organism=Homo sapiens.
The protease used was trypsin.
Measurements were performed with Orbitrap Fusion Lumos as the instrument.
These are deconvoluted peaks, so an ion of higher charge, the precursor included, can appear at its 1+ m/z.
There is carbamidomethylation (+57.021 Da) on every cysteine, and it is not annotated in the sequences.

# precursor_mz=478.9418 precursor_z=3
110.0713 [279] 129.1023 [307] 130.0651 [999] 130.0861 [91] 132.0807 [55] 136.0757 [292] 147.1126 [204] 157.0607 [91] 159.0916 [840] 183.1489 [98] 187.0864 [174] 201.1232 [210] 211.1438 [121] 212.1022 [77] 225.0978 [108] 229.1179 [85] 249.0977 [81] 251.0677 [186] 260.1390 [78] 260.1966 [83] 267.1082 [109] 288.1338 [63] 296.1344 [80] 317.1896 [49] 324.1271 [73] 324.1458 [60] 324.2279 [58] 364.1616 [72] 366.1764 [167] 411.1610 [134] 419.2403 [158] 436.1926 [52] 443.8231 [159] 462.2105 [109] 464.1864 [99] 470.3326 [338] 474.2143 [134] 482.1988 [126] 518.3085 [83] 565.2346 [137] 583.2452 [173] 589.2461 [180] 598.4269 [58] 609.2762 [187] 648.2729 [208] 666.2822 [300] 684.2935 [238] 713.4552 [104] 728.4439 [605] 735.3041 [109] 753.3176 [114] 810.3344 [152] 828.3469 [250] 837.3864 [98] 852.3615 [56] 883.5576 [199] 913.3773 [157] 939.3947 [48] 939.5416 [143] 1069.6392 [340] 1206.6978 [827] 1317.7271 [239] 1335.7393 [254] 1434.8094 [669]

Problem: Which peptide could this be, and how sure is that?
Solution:
1) VEHWGLDKPLLK, 99%

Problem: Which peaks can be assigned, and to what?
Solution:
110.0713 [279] [imm. H] 129.1023 [307] [y1-H2O] 130.0651 [999] [none] 130.0861 [91] [y1-NH3] 132.0807 [55] [none] 136.0757 [292] [none] 147.1126 [204] [y1] 157.0607 [91] [none] 159.0916 [840] [imm. W] 183.1489 [98] [none] 187.0864 [174] [none] 201.1232 [210] [a2] 211.1438 [121] [none] 212.1022 [77] [none] 225.0978 [108] [none] 229.1179 [85] [b2] 249.0977 [81] [none] 251.0677 [186] [none] 260.1390 [78] [none] 260.1966 [83] [y2] 267.1082 [109] [none] 288.1338 [63] [none] 296.1344 [80] [b5-H2O(2+)] 317.1896 [49] [none] 324.1271 [73] [none] 324.1458 [60] [none] 324.2279 [58] [int(PLL)] 364.1616 [72] [none] 366.1764 [167] [b3] 411.1610 [134] [none] 419.2403 [158] [none] 436.1926 [52] [none] 443.8231 [159] [none] 462.2105 [109] [none] 464.1864 [99] [none] 470.3326 [338] [y4] 474.2143 [134] [none] 482.1988 [126] [none] 518.3085 [83] [none] 565.2346 [137] [none] 583.2452 [173] [none] 589.2461 [180] [none] 598.4269 [58] [y5] 609.2762 [187] [b5] 648.2729 [208] [none] 666.2822 [300] [none] 684.2935 [238] [none] 713.4552 [104] [y6] 728.4439 [605] [none] 735.3041 [109] [none] 753.3176 [114] [none] 810.3344 [152] [none] 828.3469 [250] [none] 837.3864 [98] [b7] 852.3615 [56] [none] 883.5576 [199] [y8] 913.3773 [157] [none] 939.3947 [48] [none] 939.5416 [143] [none] 1069.6392 [340] [y9] 1206.6978 [827] [y10] 1317.7271 [239] [y11-H2O] 1335.7393 [254] [y11] 1434.8094 [669] [parent]

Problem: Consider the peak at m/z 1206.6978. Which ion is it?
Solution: m/z 1206.6978, ion y10, the last 10 residues (HWGLDKPLLK), charge 1+.

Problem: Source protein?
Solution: HLA class II histocompatibility antigen, DQ alpha 1 chain (HLA-DQA1, P01909), residues 190 to 201.

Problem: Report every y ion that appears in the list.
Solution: y1, y2, y4, y5, y6, y8, y9, y10 and y11.

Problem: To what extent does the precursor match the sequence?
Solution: m/z (calc) = 478.9416; error = +0.3 ppm.